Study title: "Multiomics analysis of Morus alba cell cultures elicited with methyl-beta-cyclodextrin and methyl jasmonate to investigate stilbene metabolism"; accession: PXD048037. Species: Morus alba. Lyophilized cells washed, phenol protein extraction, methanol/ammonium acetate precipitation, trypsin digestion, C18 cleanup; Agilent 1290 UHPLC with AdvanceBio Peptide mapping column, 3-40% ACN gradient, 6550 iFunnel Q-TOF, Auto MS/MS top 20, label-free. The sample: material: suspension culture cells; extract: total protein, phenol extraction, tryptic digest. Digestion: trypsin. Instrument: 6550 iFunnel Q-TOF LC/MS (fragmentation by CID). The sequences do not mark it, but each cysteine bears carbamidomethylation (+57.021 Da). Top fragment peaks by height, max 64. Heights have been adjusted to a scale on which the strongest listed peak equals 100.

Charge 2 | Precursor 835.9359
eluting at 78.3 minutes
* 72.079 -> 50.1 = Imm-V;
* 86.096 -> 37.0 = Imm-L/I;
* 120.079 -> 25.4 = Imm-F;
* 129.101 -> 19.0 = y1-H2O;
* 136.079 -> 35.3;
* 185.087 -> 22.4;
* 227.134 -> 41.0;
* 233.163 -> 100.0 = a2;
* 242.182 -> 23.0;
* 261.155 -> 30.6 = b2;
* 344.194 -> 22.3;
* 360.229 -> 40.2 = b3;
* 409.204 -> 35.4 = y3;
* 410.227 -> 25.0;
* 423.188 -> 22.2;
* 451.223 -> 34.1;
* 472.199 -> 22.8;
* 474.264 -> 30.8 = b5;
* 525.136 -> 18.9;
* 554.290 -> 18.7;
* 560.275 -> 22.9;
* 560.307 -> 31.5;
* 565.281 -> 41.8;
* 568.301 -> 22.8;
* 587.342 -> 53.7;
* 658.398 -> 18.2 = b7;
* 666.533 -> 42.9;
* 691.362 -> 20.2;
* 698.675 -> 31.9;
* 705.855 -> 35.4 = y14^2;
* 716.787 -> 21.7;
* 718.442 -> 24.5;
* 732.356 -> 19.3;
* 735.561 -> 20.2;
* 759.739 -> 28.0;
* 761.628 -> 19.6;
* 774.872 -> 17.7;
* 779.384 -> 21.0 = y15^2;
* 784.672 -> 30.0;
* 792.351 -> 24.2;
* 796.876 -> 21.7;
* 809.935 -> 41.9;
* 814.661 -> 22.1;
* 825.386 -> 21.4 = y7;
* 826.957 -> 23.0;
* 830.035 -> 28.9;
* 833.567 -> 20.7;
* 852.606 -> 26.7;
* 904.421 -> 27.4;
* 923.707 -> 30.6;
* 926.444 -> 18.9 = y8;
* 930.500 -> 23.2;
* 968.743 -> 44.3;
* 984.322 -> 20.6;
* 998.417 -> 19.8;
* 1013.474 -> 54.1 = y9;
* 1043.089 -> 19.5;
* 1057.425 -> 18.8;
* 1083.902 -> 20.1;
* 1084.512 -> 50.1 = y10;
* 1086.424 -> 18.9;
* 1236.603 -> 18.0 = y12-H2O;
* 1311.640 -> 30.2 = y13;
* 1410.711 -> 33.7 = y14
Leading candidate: IFVGGLASTVTESDFK
Estimated probability: 0.99
Molecular formula: C76H119N17O25
Calculated monoisotopic mass: 1669.8563 Da
Precursor error: +0.6 ppm
Intensity explained: 36%
Order not shown by the fragments: V10-S13, D14-K16